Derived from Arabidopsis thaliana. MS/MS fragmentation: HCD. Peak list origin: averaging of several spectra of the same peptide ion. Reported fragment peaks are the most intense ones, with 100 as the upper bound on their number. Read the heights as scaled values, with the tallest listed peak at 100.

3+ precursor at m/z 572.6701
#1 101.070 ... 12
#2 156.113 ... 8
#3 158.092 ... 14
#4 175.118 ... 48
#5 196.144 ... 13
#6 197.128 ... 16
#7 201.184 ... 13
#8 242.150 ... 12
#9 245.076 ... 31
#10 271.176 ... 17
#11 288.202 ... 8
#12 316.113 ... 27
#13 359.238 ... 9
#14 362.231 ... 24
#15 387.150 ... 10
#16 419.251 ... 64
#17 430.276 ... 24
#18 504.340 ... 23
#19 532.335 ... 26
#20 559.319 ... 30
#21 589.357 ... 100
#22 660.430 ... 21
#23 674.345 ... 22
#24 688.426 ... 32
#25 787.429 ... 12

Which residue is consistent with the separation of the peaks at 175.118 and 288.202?
The separation is 113.084, consistent with leucine or isoleucine (L/I) at residue mass 113.084.

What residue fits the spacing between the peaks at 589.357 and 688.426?
The separation is 99.069, consistent with valine (V) at residue mass 99.068.

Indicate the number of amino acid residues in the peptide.
14 amino acid residues.

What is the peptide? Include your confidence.
[iTRAQ8plex]-GGIGVIQIDEAALR, 0.99

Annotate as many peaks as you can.
589.36,b4
419.25,b2
175.12,y1
688.43,b5
245.08,internal DE
559.32,y5
316.11,internal DEA
532.34,b3
430.28,y4
362.23,b1
504.34,a3
674.35,y6
660.43,a5
271.18,y2-NH3
158.09,y1-NH3
101.07,immonium Q
787.43,y7
242.15,internal IQ
387.15,internal DEAA
359.24,y3
288.20,y2

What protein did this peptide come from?
5-methyltetrahydropteroyltriglutamate--homocysteine methyltransferase 1 (MS1, O50008), residues 597 to 610; it is shared, with other genes numbering 1.

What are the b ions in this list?
b1, b2, b3, b4 and b5.